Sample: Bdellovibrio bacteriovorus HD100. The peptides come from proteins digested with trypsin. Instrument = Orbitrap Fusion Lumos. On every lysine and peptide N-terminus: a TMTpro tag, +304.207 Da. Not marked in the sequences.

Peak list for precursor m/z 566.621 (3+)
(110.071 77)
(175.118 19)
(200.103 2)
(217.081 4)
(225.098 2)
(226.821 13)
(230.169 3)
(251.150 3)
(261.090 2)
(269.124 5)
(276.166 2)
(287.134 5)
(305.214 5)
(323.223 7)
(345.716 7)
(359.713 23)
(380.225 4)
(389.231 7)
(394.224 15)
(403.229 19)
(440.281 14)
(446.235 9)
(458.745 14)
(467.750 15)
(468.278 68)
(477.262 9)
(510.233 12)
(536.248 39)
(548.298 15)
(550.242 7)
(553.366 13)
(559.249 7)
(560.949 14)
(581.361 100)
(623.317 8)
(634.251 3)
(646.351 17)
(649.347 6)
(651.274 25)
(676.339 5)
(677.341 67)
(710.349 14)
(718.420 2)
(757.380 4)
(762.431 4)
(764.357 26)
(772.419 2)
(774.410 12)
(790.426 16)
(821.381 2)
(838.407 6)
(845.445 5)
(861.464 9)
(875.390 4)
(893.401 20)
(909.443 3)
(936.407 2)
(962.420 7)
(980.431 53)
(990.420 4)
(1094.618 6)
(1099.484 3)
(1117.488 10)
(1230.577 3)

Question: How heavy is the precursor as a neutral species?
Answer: 1696.841 Da, found by subtracting 1.00728 from the m/z and multiplying the difference by 3.

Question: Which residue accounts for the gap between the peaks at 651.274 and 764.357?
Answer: Gap: 113.083 | Match: leucine or isoleucine (L/I) | Residue mass: 113.084

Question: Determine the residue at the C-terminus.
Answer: Arginine [R].

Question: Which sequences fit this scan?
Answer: YLHSEIDTMER
P(correct): 0.99

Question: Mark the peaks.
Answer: [(175.118, "y(1)+"), (536.248, "y(4)+"), (651.274, "y(5)+"), (764.357, "y(6)+"), (893.401, "y(7)+"), (980.431, "y(8)+"), (1117.488, "y(9)+"), (559.249, "y(9)++"), (1230.577, "y(10)+"), (468.278, "b(1)+"), (581.361, "b(2)+"), (718.420, "b(3)+"), (359.713, "b(3)++"), (403.229, "b(4)++"), (467.750, "b(5)++"), (287.134, "y(2)-NH3+"), (634.251, "y(5)-NH3+"), (875.390, "y(7)-H2O+"), (962.420, "y(8)-H2O+"), (1099.484, "y(9)-H2O+"), (550.242, "y(9)-H2O++"), (394.224, "b(4)-H2O++"), (458.745, "b(5)-H2O++"), (623.317, "b(8)-H2O++"), (440.281, "a(1)+"), (553.366, "a(2)+"), (560.949, "precursor-NH3+++"), (217.081, "internal-SE"), (225.098, "internal-HS"), (251.150, "internal-LH"), (261.090, "internal-ME"), (110.071, "Imm-H"), (305.214, "tag ion")]

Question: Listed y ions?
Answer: y1, y4, y5, y6, y7, y8, y9 and y10.

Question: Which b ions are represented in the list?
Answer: b1, b2, b3, b4 and b5.

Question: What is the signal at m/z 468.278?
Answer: The ion at m/z 468.278 is b(1)+, corresponding to the first residue (Y), charge 1+.

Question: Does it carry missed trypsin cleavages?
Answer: No, none.